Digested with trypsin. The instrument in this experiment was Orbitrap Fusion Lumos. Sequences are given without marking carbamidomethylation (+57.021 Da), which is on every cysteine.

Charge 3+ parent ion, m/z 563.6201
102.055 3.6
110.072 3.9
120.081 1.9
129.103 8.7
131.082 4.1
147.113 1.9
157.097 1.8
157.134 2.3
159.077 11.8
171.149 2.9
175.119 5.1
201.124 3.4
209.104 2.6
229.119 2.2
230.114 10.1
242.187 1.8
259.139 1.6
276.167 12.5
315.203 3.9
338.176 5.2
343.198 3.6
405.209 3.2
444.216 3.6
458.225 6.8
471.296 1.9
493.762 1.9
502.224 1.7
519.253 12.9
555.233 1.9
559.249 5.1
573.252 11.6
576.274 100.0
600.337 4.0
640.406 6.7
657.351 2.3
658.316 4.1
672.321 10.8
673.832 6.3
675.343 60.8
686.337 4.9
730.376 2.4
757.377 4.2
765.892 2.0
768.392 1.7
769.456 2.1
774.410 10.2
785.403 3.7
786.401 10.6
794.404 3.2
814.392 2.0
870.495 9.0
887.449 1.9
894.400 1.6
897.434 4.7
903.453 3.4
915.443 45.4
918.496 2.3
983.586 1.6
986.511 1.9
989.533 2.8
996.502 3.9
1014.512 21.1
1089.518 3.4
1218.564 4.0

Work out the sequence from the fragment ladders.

Precursor m/z 563.6201 at 3+ works out to 1687.838 Da neutral mass.

y-ion series, C-terminus onward, starting at 19.018 (water plus a proton):
y1 175.119: +156.101 = R
y2 276.167: +101.048 = T
y3 405.209: +129.042 = E
y4 519.253: +114.044 = N
y5 576.274: +57.021 = G
y6 675.343: +99.069 = V
y7 774.410: +99.067 = V
y8 903.453: +129.043 = E
y? 1089.518: +186.065 = a gap, perhaps W, or A + D, or E + G
y? 1218.564: +129.046 = E
What remains between the final y ion and the whole peptide (MH+)? 470.28 = a gap that this step does not resolve

b ladder as read from the N-terminus, with a proton (1.007) as the base:
b2 159.077: +158.070 = a gap, perhaps A + S, or G + T
b3 230.114: +71.037 = A
b4 343.198: +113.084 = L/I
b5 471.296: +128.098 = K
b6 600.337: +129.041 = E
b? 786.401: +186.064 = a gap, perhaps W, or A + D, or E + G
b? 915.443: +129.042 = E
b? 1014.512: +99.069 = V

What the steps support is <158.070>ALKE<186.064>EVVGNETR; they leave the rest open. L stands for leucine or isoleucine, which have the same mass.

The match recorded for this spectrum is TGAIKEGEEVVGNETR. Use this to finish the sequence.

158.070 Da is TG, whose residues add up to 158.069.
186.064 Da is GE, whose residues add up to 186.064.
Calculated mass 1687.838 Da; observed 1687.838 Da.

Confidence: very high
Annotation:
102.055: Imm-E
129.103: VG-CO internal
131.082: a2
157.097: VG internal
159.077: b2
175.119: y1
201.124: EV-CO internal
229.119: EV internal
230.114: b3
242.187: IK internal
259.139: y2-NH3
276.167: y2
315.203: a4
338.176: y6²⁺
343.198: b4
405.209: y3
458.225: b9²⁺
471.296: b5
502.224: y4-NH3
519.253: y4
559.249: y5-NH3
576.274: y5
600.337: b6
658.316: y6-NH3
673.832: y12²⁺
675.343: y6
730.376: y13²⁺
765.892: y14²⁺
768.392: b8-H2O
774.410: y7
785.403: y15-H2O²⁺
786.401: b8
794.404: y15²⁺
887.449: a9
897.434: b9-H2O
903.453: y8
915.443: b9
986.511: a10
996.502: b10-H2O
1014.512: b10
1089.518: y10
1218.564: y11